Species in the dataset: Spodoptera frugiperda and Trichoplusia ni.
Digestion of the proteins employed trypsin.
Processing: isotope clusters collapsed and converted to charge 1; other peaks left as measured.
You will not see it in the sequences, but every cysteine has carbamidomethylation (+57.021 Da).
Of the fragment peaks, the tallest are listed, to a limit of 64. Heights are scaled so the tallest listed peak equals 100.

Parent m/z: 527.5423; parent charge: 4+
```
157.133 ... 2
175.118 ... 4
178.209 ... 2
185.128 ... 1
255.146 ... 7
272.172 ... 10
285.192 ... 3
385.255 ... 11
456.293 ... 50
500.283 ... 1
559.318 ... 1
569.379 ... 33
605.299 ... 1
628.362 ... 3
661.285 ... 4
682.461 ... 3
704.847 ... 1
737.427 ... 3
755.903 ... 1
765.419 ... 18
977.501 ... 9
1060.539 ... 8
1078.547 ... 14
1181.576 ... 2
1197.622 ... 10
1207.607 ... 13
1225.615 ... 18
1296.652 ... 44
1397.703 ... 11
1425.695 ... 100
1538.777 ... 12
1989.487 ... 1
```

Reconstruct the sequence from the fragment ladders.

Charge 4+ and m/z 527.5423 put the neutral mass of the precursor at 2106.140 Da.

y series, read from the C-terminus, beginning at water plus a proton (19.018):
y1 175.118: +156.100 = R
y2 272.172: +97.054 = P
y3 385.255: +113.083 = L/I
y4 456.293: +71.038 = A
y5 569.379: +113.086 = L/I
y6 682.461: +113.082 = L/I
Last y ion to whole peptide (MH+): 1424.69 = a gap that this step does not resolve

b ions read from the N-terminal end; the starting point is a proton (1.007):
b? 628.362: +627.355 = a gap that this step does not resolve
b? 765.419: +137.057 = H
b? 977.501: +212.082 = tentatively D + P, order unknown
b? 1078.547: +101.046 = T
b? 1225.615: +147.068 = F
b? 1296.652: +71.037 = A
b? 1425.695: +129.043 = E
b? 1538.777: +113.082 = L/I

Partial sequence: {627.355}H{212.082}TFAELLALPR. Each L may be isoleucine.

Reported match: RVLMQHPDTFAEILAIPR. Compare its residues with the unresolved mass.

RVLMQ accounts for the 627.355 gap (calc. 627.353).
PD accounts for the 212.082 gap (calc. 212.080).
Total: 2106.141 Da calculated, 2106.140 Da from the precursor.

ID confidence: 0.99
Peak assignments:
internal-LA-CO 157.133
y1 175.118
internal-LA 185.128
y2-NH3 255.146
y2 272.172
y5++ 285.192
y3 385.255
y4 456.293
y5 569.379
b5 628.362
internal-PDTFAE 661.285
y6 682.461
a6 737.427
b6 765.419
b8 977.501
b9-H2O 1060.539
b9 1078.547
a10 1197.622
b10-H2O 1207.607
b10 1225.615
b11 1296.652
a12 1397.703
b12 1425.695
b13 1538.777